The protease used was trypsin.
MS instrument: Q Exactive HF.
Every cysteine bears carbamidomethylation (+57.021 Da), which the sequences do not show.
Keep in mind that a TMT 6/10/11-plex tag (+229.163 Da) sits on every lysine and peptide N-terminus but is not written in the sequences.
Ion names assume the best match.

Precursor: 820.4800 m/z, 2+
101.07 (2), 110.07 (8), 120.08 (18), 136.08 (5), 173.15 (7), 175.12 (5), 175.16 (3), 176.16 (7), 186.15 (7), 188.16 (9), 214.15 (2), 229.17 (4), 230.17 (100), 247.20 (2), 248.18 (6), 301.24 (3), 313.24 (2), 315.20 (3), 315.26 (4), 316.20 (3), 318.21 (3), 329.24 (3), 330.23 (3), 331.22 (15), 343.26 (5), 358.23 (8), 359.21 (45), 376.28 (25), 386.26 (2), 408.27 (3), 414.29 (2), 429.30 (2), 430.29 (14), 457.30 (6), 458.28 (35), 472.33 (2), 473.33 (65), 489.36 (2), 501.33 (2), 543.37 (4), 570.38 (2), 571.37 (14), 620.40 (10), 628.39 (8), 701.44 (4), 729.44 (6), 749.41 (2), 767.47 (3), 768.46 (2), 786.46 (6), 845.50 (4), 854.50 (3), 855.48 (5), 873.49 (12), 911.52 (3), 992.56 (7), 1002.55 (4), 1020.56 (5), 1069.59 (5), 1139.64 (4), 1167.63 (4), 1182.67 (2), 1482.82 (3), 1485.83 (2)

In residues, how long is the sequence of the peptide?
It contains 11 residues.

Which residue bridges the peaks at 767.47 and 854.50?
Gap of 87.03 observed, consistent with residue mass 87.03 for serine (S).

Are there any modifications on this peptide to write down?
Yes, report deamidation on Q1.

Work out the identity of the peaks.
376.28 y1; 473.33 y2; 620.40 y3; 767.47 y4; 854.50 y5; 911.52 y6; 1069.59 y8; 1182.67 y9; 359.21 b1; 458.28 b2; 571.37 b3; 628.39 b4; 729.44 b5; 786.46 b6; 873.49 b7; 1020.56 b8; 1167.63 b9; 855.48 b7-H2O; 1002.55 b8-H2O; 331.22 a1; 430.29 a2; 543.37 a3; 701.44 a5; 845.50 a7; 992.56 a8; 1139.64 a9; 120.08 imm(F); 230.17 whole tag

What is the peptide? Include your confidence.
  Q(deam)VIGTGSFFPK, 0.99

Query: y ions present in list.
y1, y2, y3, y4, y5, y6, y8 and y9.